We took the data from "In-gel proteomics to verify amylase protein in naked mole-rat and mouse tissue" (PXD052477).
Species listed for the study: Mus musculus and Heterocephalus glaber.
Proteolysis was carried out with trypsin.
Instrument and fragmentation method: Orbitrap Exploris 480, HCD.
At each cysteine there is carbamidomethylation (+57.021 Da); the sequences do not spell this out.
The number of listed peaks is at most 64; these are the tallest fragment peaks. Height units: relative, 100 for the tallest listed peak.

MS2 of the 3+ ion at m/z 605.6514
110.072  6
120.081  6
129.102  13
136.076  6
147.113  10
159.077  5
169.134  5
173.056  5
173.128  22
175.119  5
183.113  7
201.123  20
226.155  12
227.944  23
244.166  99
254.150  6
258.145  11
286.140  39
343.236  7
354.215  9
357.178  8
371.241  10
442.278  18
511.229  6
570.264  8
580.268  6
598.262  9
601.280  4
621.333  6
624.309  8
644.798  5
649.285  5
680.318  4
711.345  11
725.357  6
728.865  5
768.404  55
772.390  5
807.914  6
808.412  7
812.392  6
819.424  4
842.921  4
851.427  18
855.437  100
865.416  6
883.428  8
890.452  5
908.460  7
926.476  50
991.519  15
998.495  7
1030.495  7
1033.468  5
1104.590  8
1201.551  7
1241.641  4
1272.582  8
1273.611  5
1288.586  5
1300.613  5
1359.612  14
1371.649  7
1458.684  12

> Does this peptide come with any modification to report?
No modifications to list.

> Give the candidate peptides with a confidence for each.
ISASSQHLTAFEEAVPK, very high, 99%

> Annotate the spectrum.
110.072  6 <imm(H)>
120.081  6 <imm(F)>
129.102  13 <y1-H2O>
136.076  6 <?>
147.113  10 <y1>
159.077  5 <?>
169.134  5 <?>
173.056  5 <?>
173.128  22 <a2>
175.119  5 <?>
183.113  7 <b2-H2O>
201.123  20 <b2>
226.155  12 <y2-H2O>
227.944  23 <?>
244.166  99 <y2>
254.150  6 <b3-H2O>
258.145  11 <?>
286.140  39 <?>
343.236  7 <y3>
354.215  9 <?>
357.178  8 <?>
371.241  10 <?>
442.278  18 <?>
511.229  6 <?>
570.264  8 <?>
580.268  6 <?>
598.262  9 <?>
601.280  4 <?>
621.333  6 <y11^2>
624.309  8 <?>
644.798  5 <?>
649.285  5 <?>
680.318  4 <?>
711.345  11 <b7>
725.357  6 <?>
728.865  5 <y13^2>
768.404  55 <?>
772.390  5 <y14^2>
807.914  6 <y15^2>
808.412  7 <y15^2 M+1>
812.392  6 <?>
819.424  4 <y7>
842.921  4 <y16-NH3^2>
851.427  18 <y16^2>
855.437  100 <?>
865.416  6 <?>
883.428  8 <?>
890.452  5 <y8>
908.460  7 <b9-NH3>
926.476  50 <?>
991.519  15 <y9>
998.495  7 <?>
1030.495  7 <?>
1033.468  5 <?>
1104.590  8 <y10>
1201.551  7 <?>
1241.641  4 <y11>
1272.582  8 <?>
1273.611  5 <?>
1288.586  5 <?>
1300.613  5 <?>
1359.612  14 <?>
1371.649  7 <?>
1458.684  12 <?>

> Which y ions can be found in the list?
y1, y2, y3, y7, y8, y9, y10, y11, y13, y14, y15 and y16.

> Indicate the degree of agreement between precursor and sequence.
Since the calculated m/z is 605.6476, the error works out to +6.2 ppm.

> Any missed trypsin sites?
The peptide contains none.